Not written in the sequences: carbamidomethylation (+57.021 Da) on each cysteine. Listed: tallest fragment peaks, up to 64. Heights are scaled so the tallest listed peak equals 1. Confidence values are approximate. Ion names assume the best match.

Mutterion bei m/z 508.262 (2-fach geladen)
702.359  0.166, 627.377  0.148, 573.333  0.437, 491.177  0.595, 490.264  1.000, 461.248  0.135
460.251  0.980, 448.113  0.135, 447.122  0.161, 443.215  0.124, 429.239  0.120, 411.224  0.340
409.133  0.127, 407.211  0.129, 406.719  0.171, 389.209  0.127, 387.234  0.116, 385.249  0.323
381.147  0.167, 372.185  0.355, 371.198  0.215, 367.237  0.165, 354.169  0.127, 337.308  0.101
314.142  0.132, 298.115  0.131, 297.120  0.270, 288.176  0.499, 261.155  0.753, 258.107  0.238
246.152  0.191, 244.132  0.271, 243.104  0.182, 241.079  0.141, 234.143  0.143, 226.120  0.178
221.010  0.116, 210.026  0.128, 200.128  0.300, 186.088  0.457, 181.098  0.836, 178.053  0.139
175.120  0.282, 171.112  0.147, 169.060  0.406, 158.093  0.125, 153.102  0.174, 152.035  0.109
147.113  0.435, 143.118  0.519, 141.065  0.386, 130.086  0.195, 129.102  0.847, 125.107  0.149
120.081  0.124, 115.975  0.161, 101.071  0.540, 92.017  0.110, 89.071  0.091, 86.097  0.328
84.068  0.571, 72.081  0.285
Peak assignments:
immonium L/I: 86.097
immonium Q: 101.071
y1-H2O: 129.102
y1-NH3: 130.086
y1: 147.113
a2: 158.093
b2-NH3: 169.060
b2: 186.088
y2-NH3: 244.132
y2: 261.155
b3-NH3: 297.120
b3: 314.142
y3-NH3: 372.185
y3: 389.209
y7-H2O^2+: 406.719
y7-NH3^2+: 407.211
y4: 460.251
y5: 573.333
Sequences that fit:
  ANQEIAQNK (99%)
Formula: C41H70N14O16
Monoisotopic mass: 1014.5094 Da
Share of listed intensity explained: 40%
Taxon: Streptococcus pneumoniae
Precursor neutral mass: 1014.509 Da
Residues the ladder does not order: A1-N2

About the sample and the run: The biological material was derived from Streptococcus pneumoniae TIGR4. Conditions of this sample: strain: TIGR4; material: purified 70S ribosome; genotype: wild type; extract: in-gel trypsin digest, three gel slices. The protein sample was treated with trypsin for digestion. MS/MS acquired on Q Exactive HF.